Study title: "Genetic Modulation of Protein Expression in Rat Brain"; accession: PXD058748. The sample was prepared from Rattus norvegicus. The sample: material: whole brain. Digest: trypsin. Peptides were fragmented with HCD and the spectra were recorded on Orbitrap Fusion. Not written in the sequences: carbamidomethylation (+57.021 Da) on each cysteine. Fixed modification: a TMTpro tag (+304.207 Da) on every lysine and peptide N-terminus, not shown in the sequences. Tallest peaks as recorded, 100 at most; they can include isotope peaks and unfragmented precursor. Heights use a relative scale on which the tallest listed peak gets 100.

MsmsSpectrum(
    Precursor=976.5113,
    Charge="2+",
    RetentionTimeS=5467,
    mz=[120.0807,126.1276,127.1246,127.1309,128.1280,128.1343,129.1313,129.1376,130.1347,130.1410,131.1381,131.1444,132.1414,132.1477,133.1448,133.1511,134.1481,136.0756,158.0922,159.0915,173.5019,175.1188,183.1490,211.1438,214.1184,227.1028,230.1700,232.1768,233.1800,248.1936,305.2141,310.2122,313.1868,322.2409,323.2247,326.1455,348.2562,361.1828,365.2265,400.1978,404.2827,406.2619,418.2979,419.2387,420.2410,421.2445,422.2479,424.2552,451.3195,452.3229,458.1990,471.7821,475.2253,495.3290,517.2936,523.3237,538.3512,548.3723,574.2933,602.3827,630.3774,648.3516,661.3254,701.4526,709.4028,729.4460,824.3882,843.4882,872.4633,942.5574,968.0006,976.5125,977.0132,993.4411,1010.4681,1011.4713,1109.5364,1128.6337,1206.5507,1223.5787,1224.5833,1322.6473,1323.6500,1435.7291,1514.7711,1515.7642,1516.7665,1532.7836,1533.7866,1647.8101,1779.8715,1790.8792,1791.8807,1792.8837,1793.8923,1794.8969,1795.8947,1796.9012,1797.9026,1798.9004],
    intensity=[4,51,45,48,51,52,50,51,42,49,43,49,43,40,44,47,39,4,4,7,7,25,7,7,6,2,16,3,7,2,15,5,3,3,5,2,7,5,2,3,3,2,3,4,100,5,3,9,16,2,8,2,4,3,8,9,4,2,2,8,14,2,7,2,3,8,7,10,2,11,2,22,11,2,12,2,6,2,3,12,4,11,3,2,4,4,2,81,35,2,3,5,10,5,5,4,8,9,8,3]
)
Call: DPIVNVWYSVNGER
Est. probability: 99%
PTMs: only the fixed ones
Formula: C82[13C]7H135N21[15N]2O26
Calculated monoisotopic mass: 1951.0124 Da
Precursor mass error: -2.2 ppm
Precursor neutral mass: 1951.008 Da
Order not fixed by the main ion series: G12-E13
Identified fragments: 175.12 (y1); 361.18 (y3); 475.23 (y4); 574.29 (y5); 661.33 (y6); 824.39 (y7); 1010.47 (y8); 1109.54 (y9); 1223.58 (y10); 1322.65 (y11); 1435.73 (y12); 1532.78 (y13); 420.24 (b1); 517.29 (b2); 630.38 (b3); 729.45 (b4); 843.49 (b5); 942.56 (b6); 1128.63 (b7); 158.09 (y1-NH3); 458.20 (y4-NH3); 993.44 (y8-NH3); 1206.55 (y10-NH3); 1514.77 (y13-H2O); 1515.76 (y13-NH3); 602.38 (a3); 701.45 (a4); 968.00 (precursor-NH3^2); 976.51 (precursor^2); 183.15 (internal PI-CO); 211.14 (internal PI); 214.12 (internal VN); 310.21 (internal PIV); 313.19 (internal VNV); 400.20 (internal NVW); 424.26 (internal PIVN); 523.32 (internal PIVNV); 709.40 (internal PIVNVW); 136.08 (Y immonium); 159.09 (W immonium); 305.21 (whole tag); 126.13 (reporter ion); 127.12 (reporter ion); 127.13 (reporter ion); 128.13 (reporter ion); 128.13 (reporter ion); 129.13 (reporter ion); 129.14 (reporter ion); 130.13 (reporter ion); 130.14 (reporter ion); 131.14 (reporter ion); 131.14 (reporter ion); 132.14 (reporter ion); 132.15 (reporter ion); 133.14 (reporter ion); 133.15 (reporter ion); 134.15 (reporter ion); 421.24 (b1 isotope); 422.25 (b1 2nd isotope); 977.01 (precursor^2 isotope); 1011.47 (y8 isotope); 1224.58 (y10 isotope); 1323.65 (y11 isotope); 1516.77 (y13-NH3 isotope); 1533.79 (y13 isotope)